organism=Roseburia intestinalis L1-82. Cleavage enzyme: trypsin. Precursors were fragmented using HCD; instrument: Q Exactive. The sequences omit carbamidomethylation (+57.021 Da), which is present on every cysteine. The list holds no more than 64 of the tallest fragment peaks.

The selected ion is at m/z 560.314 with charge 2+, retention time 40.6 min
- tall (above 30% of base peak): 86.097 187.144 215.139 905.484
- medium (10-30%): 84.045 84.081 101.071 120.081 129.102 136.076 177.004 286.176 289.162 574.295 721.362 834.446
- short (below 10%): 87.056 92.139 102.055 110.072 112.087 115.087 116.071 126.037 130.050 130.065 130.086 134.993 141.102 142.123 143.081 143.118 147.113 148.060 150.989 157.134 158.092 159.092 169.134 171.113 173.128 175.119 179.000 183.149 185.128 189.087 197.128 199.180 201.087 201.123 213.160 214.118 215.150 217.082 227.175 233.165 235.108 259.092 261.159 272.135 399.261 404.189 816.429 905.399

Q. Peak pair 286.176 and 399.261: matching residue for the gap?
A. That is a gap of 113.085, so it matches leucine or isoleucine (L/I) (residue mass 113.084).

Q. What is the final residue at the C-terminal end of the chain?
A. Arginine, R.

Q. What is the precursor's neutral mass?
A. It is 1118.613 Da, since (m/z − 1.00728) × 2 gives that value.

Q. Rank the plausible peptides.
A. TIALFGLDNR
ID confidence: confident, 99%
Runners-up: none close

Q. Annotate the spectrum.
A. imm L/I (86.097) | imm N (87.056) | imm R-NH3 (112.087) | imm F (120.081) | GL-CO internal (143.118) | IA-CO internal (157.134) | y1-NH3 (158.092) | GL internal (171.113) | y1 (175.119) | IA internal (185.128) | a2 (187.144) | b2-H2O (197.128) | b2 (215.139) | LF-CO internal (233.165) | LF internal (261.159) | y2-NH3 (272.135) | b3 (286.176) | y2 (289.162) | b4 (399.261) | y3 (404.189) | y5 (574.295) | y6 (721.362) | y7-H2O (816.429) | y7 (834.446) | y8 (905.484)

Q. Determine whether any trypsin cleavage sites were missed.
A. No, none.